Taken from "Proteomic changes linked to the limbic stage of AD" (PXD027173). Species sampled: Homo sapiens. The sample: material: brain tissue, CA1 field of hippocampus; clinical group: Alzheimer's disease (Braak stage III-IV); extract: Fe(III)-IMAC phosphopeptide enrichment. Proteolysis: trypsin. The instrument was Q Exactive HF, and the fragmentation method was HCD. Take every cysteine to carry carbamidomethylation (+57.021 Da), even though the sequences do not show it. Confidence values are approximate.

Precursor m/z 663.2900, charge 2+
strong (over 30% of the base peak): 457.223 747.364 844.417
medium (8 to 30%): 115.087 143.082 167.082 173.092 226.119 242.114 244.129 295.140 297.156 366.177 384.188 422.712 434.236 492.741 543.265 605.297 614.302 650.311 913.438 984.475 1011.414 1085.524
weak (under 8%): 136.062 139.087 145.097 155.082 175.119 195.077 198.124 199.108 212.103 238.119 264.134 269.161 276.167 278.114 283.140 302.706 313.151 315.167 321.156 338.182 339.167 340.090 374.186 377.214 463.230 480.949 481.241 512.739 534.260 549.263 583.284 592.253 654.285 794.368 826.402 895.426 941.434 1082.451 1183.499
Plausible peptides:
1. AATAS(ph)PPTDGTTR [99%]
Modified residues: phosphorylation on S5; Chemical formula: C50H85N16O24P; Matched intensity: 78%; Cleavages seen: 11 of 12; Peptide ends: one end was not made by the enzyme
Labelled peaks: 115.087: a2 | 143.082: b2 | 145.097: internal-AT-CO | 155.082: internal-AT-H2O | 173.092: internal-AT | 175.119: y1 | 199.108: internal-PT | 226.119: b3-H2O | 244.129: b3 | 276.167: y2 | 297.156: b4-H2O | 315.167: b4 | 340.090: internal-TAS(ph) | 374.186: y7++ | 377.214: y3 | 384.188: b5-H3PO4 | 422.712: y8++ | 434.236: y4 | 457.223: y9-H3PO4++ | 481.241: b6-H3PO4 | 492.741: y10-H3PO4++ | 543.265: y11-H3PO4++ | 549.263: y5 | 592.253: y11++ | 614.302: prec-H3PO4++ | 650.311: y6 | 654.285: prec-H2O++ | 747.364: y7 | 794.368: b9-H3PO4 | 826.402: y8-H2O | 844.417: y8 | 913.438: y9-H3PO4 | 984.475: y10-H3PO4 | 1011.414: y9 | 1082.451: y10 | 1085.524: y11-H3PO4 | 1183.499: y11